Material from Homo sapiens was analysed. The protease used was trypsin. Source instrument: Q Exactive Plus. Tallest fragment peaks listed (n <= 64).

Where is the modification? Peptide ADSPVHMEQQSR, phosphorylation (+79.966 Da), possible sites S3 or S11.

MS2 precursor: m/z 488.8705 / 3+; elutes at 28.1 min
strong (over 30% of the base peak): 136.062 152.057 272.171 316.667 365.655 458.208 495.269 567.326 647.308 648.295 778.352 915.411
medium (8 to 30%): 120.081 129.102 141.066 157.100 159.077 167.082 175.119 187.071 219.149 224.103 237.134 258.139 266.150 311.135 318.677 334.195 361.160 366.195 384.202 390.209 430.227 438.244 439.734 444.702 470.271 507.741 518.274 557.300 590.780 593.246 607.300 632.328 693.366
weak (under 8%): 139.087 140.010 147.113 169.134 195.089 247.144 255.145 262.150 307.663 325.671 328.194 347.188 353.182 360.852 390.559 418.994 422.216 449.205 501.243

A modification at S3 accounts for y7++ at 458.208, y6 at 778.352 and y7 at 915.411, whereas one at S11 does not. Site assignment: S3 (ADS[Phospho]PVHMEQQSR).

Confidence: 99%
Fragment ions: 159.077 (a2), 175.119 (y1), 187.071 (b2), 262.150 (y2), 390.209 (y3), 449.205 (y7-H2O++), 458.208 (y7++), 501.243 (y4-NH3), 507.741 (y8++), 590.780 (y10-H3PO4++), 647.308 (y5), 648.295 (y11-H3PO4++), 778.352 (y6), 915.411 (y7)